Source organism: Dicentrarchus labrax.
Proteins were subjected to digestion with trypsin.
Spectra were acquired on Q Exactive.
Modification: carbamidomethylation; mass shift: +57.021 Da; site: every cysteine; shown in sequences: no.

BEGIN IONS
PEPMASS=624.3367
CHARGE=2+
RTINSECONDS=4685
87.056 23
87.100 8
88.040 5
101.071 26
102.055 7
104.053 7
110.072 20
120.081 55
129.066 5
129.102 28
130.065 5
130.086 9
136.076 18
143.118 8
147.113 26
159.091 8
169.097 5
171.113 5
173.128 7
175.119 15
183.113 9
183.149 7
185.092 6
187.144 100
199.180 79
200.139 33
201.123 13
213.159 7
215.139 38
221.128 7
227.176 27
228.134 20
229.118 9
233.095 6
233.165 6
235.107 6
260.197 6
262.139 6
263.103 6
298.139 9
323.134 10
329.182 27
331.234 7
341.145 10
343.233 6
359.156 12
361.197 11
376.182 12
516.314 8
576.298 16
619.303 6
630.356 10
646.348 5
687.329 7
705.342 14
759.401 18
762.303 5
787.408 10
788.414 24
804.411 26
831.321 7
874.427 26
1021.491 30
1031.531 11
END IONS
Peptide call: LLFDENGQALK
Match confidence: 99%
Close rivals: nothing close
PTMs: none; Monoisotopic mass: 1246.6558 Da; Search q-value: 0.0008; Protein match: Translation initiation factor IF-2, mitochondrial (mtif2, A0A8C4H8I5); Residues: 382-392; Species: Dicentrarchus labrax
What each peak is:
199.180	a2
120.081	F immonium
1021.491	y9
129.102	y1-H2O
227.176	b2
874.427	y8
101.071	Q immonium
147.113	y1
87.056	N immonium
759.401	y7
630.356	y6
130.086	y1-NH3
516.314	y5
331.234	y3
102.055	E immonium
260.197	y2
88.040	D immonium